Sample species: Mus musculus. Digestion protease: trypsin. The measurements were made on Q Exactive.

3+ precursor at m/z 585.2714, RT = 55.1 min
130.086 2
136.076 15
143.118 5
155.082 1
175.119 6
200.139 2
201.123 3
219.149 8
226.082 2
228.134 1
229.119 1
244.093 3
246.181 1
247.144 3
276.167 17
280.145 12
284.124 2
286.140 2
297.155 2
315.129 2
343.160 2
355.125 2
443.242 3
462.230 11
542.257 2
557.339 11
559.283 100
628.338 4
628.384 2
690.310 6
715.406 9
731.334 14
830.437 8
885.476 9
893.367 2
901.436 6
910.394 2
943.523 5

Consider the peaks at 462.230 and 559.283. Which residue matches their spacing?
The step is 97.053; proline (P) has residue mass 97.053 and matches it.

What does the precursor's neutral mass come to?
1752.792 Da, i.e. (m/z − 1.00728) × 3.

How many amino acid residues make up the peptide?
Peptide length = 16 residues.

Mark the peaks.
[(175.12, "y1 +R"), (276.17, "y2 +T"), (462.23, "y4 +GE"), (559.28, "y5 +P"), (280.15, "y5++"), (731.33, "y7 +GD"), (901.44, "y9 +GI"), (247.14, "b2 +VF"), (690.31, "b6"), (910.39, "b8 +YG"), (542.26, "y5-NH3"), (893.37, "b8-NH3"), (219.15, "a2"), (155.08, "PG internal"), (226.08, "EN-H2O internal"), (228.13, "GIG internal"), (244.09, "EN internal"), (284.12, "PGE internal"), (286.14, "IGD internal"), (315.13, "AEN internal"), (343.16, "GIGD internal"), (136.08, "imm Y")]

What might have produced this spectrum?
VFAENEYGIGDPGETR (99%)

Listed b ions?
b2, b6 and b8.

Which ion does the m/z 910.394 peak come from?
The annotation at m/z 910.394 is b8, which stands for the first 8 residues (VFAENEYG), charge 1+.

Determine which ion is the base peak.
The annotation at m/z 559.283 is y5, which stands for the last 5 residues (PGETR), charge 1+.